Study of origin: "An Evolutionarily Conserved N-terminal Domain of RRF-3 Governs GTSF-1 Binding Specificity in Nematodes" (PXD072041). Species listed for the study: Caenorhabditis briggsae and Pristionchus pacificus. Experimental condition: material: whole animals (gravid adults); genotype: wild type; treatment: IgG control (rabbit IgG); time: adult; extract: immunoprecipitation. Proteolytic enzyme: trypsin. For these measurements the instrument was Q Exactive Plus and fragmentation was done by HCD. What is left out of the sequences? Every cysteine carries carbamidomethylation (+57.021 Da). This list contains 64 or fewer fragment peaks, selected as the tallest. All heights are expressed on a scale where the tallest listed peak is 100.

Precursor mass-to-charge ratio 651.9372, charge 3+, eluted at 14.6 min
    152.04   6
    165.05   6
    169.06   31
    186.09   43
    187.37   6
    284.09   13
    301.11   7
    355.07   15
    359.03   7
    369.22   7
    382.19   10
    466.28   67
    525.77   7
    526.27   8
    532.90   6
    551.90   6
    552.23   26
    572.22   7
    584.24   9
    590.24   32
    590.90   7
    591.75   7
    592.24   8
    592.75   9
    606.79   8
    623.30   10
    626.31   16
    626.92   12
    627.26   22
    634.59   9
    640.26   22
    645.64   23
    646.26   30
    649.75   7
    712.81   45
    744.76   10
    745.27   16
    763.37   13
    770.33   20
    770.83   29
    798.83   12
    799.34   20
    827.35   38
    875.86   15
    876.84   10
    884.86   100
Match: GQDGGN[+0.9840]GGKGSCDHCPPPR (99%)
Molecular formula: C75H116N28O30S2 | Precursor mass error: +2.3 ppm | Bond coverage: 10 of 18 | Precursor neutral mass: 1952.790 Da | Order not fixed by the main ion series: G1-Q2, G7-K9, G10-D13, P17-R19
Assignments: 884.86 (y17^2) | 466.28 (y4) | 712.81 (y13^2) | 186.09 (b2) | 827.35 (y16^2) | 590.24 (y17^3) | 169.06 (b2-17) | 646.26 (prec-17^3) | 770.83 (y14^2 M+1) | 799.34 (y15^2 M+1) | 770.33 (y14^2) | 745.27 (b15^2 M+1) | 626.31 (y5) | 875.86 (y17-18^2) | 763.37 (y6) | 284.09 (b3-17) | 798.83 (y15^2) | 382.19 (y6^2) | 744.76 (b15^2) | 592.75 (y10^2 M+2) | 592.24 (y10^2 M+1) | 369.22 (y3) | 301.11 (b3) | 591.75 (y10^2) | 551.90 (y16^3)